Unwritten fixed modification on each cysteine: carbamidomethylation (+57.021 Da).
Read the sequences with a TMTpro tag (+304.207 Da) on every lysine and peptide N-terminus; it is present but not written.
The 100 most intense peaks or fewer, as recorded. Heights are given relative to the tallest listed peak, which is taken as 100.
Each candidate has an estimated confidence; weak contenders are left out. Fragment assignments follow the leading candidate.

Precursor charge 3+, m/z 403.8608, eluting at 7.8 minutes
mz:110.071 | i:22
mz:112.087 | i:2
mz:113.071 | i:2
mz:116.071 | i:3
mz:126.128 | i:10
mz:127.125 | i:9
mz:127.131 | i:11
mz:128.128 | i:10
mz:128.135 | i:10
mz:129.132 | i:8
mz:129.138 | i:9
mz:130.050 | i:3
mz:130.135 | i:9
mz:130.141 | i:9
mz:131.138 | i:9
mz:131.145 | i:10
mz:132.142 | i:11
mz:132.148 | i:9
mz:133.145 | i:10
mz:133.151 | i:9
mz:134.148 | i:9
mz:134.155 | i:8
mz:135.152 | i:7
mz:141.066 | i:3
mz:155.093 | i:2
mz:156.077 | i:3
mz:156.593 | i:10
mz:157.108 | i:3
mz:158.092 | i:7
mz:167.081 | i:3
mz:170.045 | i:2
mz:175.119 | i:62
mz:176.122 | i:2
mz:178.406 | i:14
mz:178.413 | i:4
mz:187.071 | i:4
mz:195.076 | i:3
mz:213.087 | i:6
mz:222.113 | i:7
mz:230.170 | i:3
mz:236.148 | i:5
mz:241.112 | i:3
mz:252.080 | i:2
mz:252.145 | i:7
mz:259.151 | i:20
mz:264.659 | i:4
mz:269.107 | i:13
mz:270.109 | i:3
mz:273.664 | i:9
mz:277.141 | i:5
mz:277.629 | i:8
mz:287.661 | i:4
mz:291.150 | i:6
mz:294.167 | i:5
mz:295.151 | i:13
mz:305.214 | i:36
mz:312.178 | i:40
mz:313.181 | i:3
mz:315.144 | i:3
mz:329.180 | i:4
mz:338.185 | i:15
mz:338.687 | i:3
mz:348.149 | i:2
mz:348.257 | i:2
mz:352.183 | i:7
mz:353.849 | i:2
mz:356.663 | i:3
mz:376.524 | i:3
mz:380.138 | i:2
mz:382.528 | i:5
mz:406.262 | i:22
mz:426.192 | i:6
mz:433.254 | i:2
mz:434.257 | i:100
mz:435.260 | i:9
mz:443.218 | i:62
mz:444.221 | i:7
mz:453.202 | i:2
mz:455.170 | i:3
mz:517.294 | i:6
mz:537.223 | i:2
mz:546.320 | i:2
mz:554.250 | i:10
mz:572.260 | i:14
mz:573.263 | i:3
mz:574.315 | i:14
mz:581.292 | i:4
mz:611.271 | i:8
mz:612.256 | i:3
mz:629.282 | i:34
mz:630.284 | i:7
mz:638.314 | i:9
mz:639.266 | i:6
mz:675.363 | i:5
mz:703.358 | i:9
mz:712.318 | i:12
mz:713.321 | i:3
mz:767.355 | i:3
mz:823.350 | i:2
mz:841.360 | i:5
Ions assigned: y1 +R (175.12) | y2 +H (312.18) | y2²⁺ (156.59) | y3 +M (443.22) | y3²⁺ (222.11) | y4 +E (572.26) | y5 +G (629.28) | y5²⁺ (315.14) | b1 +E (434.26) | b2 +M[Oxidation] (581.29) | b3 +G (638.31) | b4 +E (767.36) | y1-H2O (157.11) | y1-NH3 (158.09) | y2-H2O (294.17) | y2-NH3 (295.15) | y3-NH3 (426.19) | y4-H2O (554.25) | y4-H2O²⁺ (277.63) | y5-H2O (611.27) | y5-NH3 (612.26) | y6-CH4SO (712.32) | b2-CH4SO (517.29) | b3-CH4SO (574.32) | b4-CH4SO (703.36) | a1 (406.26) | precursor-CH4SO³⁺ (382.53) | int(GE) (187.07) | int(MH-CO) (241.11) | int(MH) (269.11) | int(GEMH) (455.17) | H immonium (110.07) | R-NH3 immonium (112.09) | cleaved tag (305.21) | reporter ion (126.13) | reporter ion (127.13) | reporter ion (127.13) | reporter ion (128.13) | reporter ion (128.14) | reporter ion (129.13) | reporter ion (129.14) | reporter ion (130.14) | reporter ion (130.14) | reporter ion (131.14) | reporter ion (131.15) | reporter ion (132.14) | reporter ion (132.15) | reporter ion (133.15) | reporter ion (133.15) | reporter ion (134.15) | reporter ion (134.16) | reporter ion (135.15) | y1 iso1 (176.12) | int(MH) iso1 (270.11) | y2 iso1 (313.18) | b1 iso1 (435.26) | y3 iso1 (444.22) | y4 iso1 (573.26) | y5 iso1 (630.28) | y6-CH4SO iso1 (713.32)
ID: EM[Oxidation]GEMHR
Match confidence: near certain
Close rivals: none in contention
PTMs: oxidation on M2
Chemical formula: C42[13C]7H81N13[15N]2O16S2
Monoisotopic mass: 1208.5603 Da
Mass error: +0.2 ppm
Bonds covered: 6 of 6
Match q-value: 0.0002
Species: Homo sapiens
Precursor neutral mass: 1208.561 Da
Residues the ladder does not order: none

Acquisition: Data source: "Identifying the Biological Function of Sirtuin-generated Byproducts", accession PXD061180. The sample analysed here came from Homo sapiens. Experimental condition: strain: HCT116; material: cell lysate; extract: soluble fraction after 48-58 °C heat gradient; multiplexed treatments: water control, O-acetyl-ADP-ribose, ADP-ribose, nicotinamide, NAD, AMP (1 mM each). Protein cleavage by trypsin. Note that the data were acquired on Orbitrap Fusion Lumos with HCD fragmentation.